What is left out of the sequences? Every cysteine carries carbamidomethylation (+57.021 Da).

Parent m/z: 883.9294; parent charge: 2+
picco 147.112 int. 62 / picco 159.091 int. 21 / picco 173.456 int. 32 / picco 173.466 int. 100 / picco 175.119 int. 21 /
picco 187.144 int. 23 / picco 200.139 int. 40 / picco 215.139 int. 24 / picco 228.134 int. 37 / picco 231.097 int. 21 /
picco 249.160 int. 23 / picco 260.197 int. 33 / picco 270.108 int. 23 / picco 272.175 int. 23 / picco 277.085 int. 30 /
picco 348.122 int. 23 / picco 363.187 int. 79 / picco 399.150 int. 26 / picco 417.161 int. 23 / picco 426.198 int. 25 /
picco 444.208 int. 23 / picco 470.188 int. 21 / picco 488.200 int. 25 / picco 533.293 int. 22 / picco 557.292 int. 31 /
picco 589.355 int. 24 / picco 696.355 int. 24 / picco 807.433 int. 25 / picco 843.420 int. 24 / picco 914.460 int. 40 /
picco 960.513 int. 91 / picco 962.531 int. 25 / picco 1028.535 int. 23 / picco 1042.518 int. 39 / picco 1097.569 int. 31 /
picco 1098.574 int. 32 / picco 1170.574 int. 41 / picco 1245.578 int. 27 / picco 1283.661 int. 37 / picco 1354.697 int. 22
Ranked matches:
1. M(+15.99)EADLDNPYILITDK: fairly confident, 90%
Modifications: oxidation on M1; Calculated monoisotopic mass: 1765.8444 Da; Error: -0.1 ppm; Explained intensity: 18%; Cleavages seen: 5 of 14; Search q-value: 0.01; Stretches of unproven order: M1-E2, D4-I10, T13-D14
Peaks accounted for: y1 at 147.112 | y3 at 363.187 | y5 at 589.355 | b2 at 277.085 | b3 at 348.122 | b4-CH4SO at 399.150
Probable second peptide in the scan: NLDTLLHPQFDAAALK (2+, m/z 883.98): b2 at 228.134 | y2 at 260.197 | b4 at 444.208 | b5 at 557.292 | b7 at 807.433 | y9 at 960.513 | y10 at 1097.569

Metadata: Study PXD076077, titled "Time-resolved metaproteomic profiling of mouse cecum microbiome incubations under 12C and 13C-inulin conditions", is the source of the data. Proteins were digested with trypsin. Instrument = Orbitrap Fusion; fragmentation = HCD.